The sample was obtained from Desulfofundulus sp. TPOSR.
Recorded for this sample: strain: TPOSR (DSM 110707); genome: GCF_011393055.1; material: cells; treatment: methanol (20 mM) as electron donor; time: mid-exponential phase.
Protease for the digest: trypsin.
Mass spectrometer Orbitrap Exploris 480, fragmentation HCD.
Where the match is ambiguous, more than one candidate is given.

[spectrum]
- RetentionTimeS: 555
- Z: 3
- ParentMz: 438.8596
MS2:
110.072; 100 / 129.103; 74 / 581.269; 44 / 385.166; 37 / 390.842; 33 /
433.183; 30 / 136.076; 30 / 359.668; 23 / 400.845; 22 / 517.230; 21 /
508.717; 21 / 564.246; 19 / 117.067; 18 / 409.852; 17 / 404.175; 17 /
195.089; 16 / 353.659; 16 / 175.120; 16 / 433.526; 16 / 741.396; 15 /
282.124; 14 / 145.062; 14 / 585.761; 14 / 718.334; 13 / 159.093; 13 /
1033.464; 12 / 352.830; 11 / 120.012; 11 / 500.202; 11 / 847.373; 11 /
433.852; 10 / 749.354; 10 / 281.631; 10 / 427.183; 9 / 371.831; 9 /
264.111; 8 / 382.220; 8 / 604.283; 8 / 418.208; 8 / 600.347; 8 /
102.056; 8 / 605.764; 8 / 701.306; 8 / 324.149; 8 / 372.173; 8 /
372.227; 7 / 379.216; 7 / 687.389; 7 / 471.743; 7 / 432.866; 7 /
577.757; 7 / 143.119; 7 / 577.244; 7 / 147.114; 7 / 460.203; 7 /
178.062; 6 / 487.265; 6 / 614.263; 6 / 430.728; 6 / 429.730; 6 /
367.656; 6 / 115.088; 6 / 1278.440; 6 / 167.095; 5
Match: SGHWEHYREN [0.99]
Mods: none
Elemental formula: C57H75N19O18
Precursor error: +2.4 ppm
Bonds covered: 7 of 9
Precursor neutral mass: 1313.557 Da
Peptide ends: one end was not made by the enzyme
Stretches of unproven order: R8-N10
Ions assigned: {"imm E": 102.056, "imm H": 110.072, "a2": 117.067, "imm Y": 136.076, "b2": 145.062, "imm W": 159.093, "int GH-CO": 167.095, "int GH": 195.089, "b3-H2O": 264.111, "b3": 282.124, "int HW": 324.149, "y5(2+)": 359.668, "b6(2+)": 367.656, "y8(3+)": 390.842, "y9(3+)": 409.852, "y3": 418.208, "precursor-NH3(3+)": 433.183, "y7-NH3(2+)": 508.717, "y7(2+)": 517.230, "y4-NH3": 564.246, "y8-NH3(2+)": 577.244, "y4": 581.269, "y8(2+)": 585.761, "y9-NH3(2+)": 605.764, "y9(2+)": 614.263, "y5-NH3": 701.306, "y5": 718.334, "y6": 847.373, "y7": 1033.464}